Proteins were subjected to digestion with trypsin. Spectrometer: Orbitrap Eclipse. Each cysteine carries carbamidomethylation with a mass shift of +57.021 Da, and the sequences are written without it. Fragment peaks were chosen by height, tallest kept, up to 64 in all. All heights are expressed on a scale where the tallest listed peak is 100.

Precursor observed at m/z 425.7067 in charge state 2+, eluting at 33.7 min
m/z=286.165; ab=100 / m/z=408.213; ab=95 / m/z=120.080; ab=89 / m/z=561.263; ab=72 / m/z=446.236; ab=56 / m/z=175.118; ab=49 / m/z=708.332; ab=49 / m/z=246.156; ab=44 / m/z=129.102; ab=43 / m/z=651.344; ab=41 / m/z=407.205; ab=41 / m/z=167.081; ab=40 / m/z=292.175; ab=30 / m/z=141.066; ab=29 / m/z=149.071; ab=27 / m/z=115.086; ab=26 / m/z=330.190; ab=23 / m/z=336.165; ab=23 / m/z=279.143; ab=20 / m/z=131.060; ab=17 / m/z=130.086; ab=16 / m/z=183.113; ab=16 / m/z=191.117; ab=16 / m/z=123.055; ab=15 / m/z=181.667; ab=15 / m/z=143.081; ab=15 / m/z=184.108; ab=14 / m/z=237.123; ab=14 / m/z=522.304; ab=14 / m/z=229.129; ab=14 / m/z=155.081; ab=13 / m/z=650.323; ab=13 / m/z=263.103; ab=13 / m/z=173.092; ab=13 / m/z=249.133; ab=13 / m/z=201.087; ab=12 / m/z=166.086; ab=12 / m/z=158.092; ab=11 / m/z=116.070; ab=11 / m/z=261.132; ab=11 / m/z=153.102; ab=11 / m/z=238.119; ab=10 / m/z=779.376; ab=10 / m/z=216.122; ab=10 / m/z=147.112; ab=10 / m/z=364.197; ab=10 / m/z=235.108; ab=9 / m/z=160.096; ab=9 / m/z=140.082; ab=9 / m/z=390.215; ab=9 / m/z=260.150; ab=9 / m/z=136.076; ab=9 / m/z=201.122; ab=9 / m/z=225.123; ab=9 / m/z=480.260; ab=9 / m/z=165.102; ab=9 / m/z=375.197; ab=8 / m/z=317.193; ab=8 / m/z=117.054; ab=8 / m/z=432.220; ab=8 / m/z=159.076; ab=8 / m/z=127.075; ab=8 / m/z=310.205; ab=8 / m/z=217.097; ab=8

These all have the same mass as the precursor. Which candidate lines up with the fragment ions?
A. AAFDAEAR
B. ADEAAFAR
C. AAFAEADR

Final answer: A, AAFDAEAR.

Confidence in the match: very strong, 99%
Fragment matches:
m/z 175.118: y1 +R
m/z 246.156: y2 +A
m/z 375.197: y3 +E
m/z 446.236: y4 +A
m/z 561.263: y5 +D
m/z 708.332: y6 +F
m/z 779.376: y7 +A
m/z 143.081: b2 +AA
m/z 158.092: y1-NH3
m/z 229.129: y2-NH3
m/z 115.086: a2
m/z 120.080: Imm-F